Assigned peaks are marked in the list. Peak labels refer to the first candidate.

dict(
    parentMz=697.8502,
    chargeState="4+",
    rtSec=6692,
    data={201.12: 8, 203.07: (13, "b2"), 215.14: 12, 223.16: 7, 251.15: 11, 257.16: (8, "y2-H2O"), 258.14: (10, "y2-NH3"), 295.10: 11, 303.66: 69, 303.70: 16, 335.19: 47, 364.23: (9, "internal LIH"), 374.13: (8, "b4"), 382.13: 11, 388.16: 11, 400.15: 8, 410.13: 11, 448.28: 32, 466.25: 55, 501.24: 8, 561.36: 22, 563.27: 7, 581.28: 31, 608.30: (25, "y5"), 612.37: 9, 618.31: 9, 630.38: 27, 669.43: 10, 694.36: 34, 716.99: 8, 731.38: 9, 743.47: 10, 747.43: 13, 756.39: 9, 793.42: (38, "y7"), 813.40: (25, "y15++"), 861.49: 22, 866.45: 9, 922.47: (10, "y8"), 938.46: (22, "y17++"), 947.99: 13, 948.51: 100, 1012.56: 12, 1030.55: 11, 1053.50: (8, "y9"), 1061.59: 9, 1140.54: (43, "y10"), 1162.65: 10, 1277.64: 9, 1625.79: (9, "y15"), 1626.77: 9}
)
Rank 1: SDNGAEILIHIGIDTVSMEGKGFEQK
Posterior probability: 90%
PTMs: none
Calculated mass: 2787.3749 Da
Error: -1.2 ppm
Intensity explained: 24%
Cleavages seen: 9 of 25
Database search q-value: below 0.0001
Protein match: PTS system sucrose-specific EIIBCA component (scrA, P12655)
Residues: 576-601
Precursor neutral mass: 2787.372 Da
Residues the ladder does not order: S1-D2, N3-G4, A5-I9, H10-I11, G12-V16, G20-K21, G22-K26
Probable second peptide in the scan: IKTSTVIADTISNWLISTK (3+), giving 335.19 is y3; 448.28 is y4; 561.36 is y5; 630.38 is b6; 743.47 is b7; 861.49 is y7; 948.51 is y8; 1061.59 is y9; 1162.65 is y10

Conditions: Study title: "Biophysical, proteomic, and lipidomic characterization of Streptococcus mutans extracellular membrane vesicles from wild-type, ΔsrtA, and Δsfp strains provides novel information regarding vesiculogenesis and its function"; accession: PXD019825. The sample was prepared from Streptococcus mutans serotype C. Experimental condition: material: cytoplasmic membrane; medium: Terleckyj defined medium; genotype: wild type. Enzymatic digestion was performed using trypsin. Spectra were acquired on Q Exactive HF.